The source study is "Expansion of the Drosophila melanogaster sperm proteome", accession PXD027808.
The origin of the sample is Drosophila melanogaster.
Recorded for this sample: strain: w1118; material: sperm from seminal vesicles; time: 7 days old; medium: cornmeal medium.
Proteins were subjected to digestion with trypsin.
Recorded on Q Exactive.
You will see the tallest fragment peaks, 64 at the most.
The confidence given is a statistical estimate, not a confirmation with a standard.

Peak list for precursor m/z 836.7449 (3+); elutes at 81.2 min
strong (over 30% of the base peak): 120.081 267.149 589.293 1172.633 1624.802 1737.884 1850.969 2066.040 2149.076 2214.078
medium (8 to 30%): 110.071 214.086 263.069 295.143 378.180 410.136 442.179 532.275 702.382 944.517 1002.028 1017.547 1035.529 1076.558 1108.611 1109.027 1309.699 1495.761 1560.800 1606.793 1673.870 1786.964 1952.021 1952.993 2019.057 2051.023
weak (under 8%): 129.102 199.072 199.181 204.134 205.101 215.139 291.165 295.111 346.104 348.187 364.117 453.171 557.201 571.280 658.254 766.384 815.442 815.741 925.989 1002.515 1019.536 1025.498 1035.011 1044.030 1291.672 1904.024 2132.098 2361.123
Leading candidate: FFM[+15.9949]DTLIEADHPLM[+15.9949]LIGPSGSGK
Confidence: 99%
Mods: oxidation on M3 and oxidation on M14; Molecular formula: C112H174N26O35S2; Calculated mass: 2507.2076 Da; Mass error: +2.1 ppm; Backbone bonds with an ion: 16 of 22; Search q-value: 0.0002; Protein's organism: Drosophila melanogaster; Precursor neutral mass: 2507.213 Da
Labelled peaks:
Imm-H: 110.071
Imm-F: 120.081
y1-H2O: 129.102
y2: 204.134
TL internal: 215.139
M[+15.9949]D internal: 263.069
a2: 267.149
y3: 291.165
FM[+15.9949] internal: 295.111
b2: 295.143
M[+15.9949]DT-H2O internal: 346.104
y4: 348.187
M[+15.9949]DT internal: 364.117
b3-CH4SO: 378.180
FM[+15.9949]D internal: 410.136
b3: 442.179
EADH internal: 453.171
y6: 532.275
b4: 557.201
y7-H2O: 571.280
y7: 589.293
b5: 658.254
y8: 702.382
y18++: 925.989
y20-NH3++: 1025.498
y12: 1172.633
y13-H2O: 1291.672
y13: 1309.699
y15: 1495.761
y16-CH4SO: 1560.800
y16-H2O: 1606.793
y16: 1624.802
y17: 1737.884
y18-CH4SO: 1786.964
y18: 1850.969
y19: 1952.021
y21: 2214.078
y22: 2361.123